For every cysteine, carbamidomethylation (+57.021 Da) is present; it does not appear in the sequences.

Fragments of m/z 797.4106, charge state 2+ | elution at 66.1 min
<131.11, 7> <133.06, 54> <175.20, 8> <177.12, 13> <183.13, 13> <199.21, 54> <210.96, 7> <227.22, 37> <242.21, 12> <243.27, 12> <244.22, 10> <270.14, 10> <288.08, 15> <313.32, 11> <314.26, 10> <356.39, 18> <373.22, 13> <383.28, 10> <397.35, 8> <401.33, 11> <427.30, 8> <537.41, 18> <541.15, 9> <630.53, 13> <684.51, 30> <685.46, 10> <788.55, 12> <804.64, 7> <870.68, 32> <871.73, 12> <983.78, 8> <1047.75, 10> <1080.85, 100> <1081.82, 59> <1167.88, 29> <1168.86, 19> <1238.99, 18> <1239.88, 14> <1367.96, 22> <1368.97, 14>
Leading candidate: LLEASPLWFSGSMR
Conf.: 0.99
Formula: C73H112N18O20S | Mass error: +2.9 ppm | Explained intensity: 67% | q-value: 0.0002 | Observed mass: 1592.807 Da | Residues whose order the peaks leave open: S10-M13
Annotated peaks: 175.20: y1; 199.21: a2; 227.22: b2; 356.39: b3; 537.41: y5; 541.15: y9++; 684.51: y6; 685.46: y6 isotope; 788.55: parent-H2O++; 870.68: y7; 871.73: y7 isotope; 983.78: y8; 1080.85: y9; 1081.82: y9 isotope; 1167.88: y10; 1168.86: y10 isotope; 1238.99: y11; 1239.88: y11 isotope; 1367.96: y12; 1368.97: y12 isotope

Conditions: Sample source (organism): Sus scrofa domesticus. The peptides come from proteins digested with trypsin. Data were collected with HCD fragmentation on Orbitrap Fusion. Low-resolution MS/MS; allow 0.5 m/z on fragment masses.